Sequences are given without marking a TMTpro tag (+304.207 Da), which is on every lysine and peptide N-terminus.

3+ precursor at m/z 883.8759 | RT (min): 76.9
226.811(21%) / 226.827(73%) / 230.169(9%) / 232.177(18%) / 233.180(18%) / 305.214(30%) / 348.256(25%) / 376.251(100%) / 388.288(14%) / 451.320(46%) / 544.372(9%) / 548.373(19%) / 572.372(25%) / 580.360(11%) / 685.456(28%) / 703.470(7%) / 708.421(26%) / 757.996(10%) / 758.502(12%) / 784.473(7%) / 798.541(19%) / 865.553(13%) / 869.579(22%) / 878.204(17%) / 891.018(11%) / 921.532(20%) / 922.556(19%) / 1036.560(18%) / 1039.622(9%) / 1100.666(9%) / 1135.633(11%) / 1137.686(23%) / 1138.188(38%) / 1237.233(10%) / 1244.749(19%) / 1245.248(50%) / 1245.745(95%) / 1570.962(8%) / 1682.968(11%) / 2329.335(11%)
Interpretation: APVILAVNKVDNVQEK
Certainty: very high, 99%
Competing matches: nothing close
Mods: only the fixed ones
Elemental formula: C101[13C]21H208N24[15N]6O33
Explained intensity: 55%
Bonds covered: 12 of 15
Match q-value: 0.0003
Observed mass: 2648.606 Da
Residues whose order the peaks leave open: P2-V3, V7-N8, N12-V13
Marked peaks: 305.214 -> whole tag; 348.256 -> a1; 376.251 -> b1; 451.320 -> y1; 544.372 -> a3; 572.372 -> b3; 580.360 -> y2; 685.456 -> b4; 708.421 -> y3; 757.996 -> b9^2; 758.502 -> b9^2+i; 784.473 -> y8^2; 798.541 -> b5; 869.579 -> b6; 878.204 -> prec-NH3^3; 891.018 -> y10^2; 921.532 -> y5; 1036.560 -> y6; 1039.622 -> y13^2; 1135.633 -> y7; 1137.686 -> y15^2; 1138.188 -> y15^2+i

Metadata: The peptides come from proteins digested with trypsin. What were the spectra measured on? Orbitrap Fusion Lumos.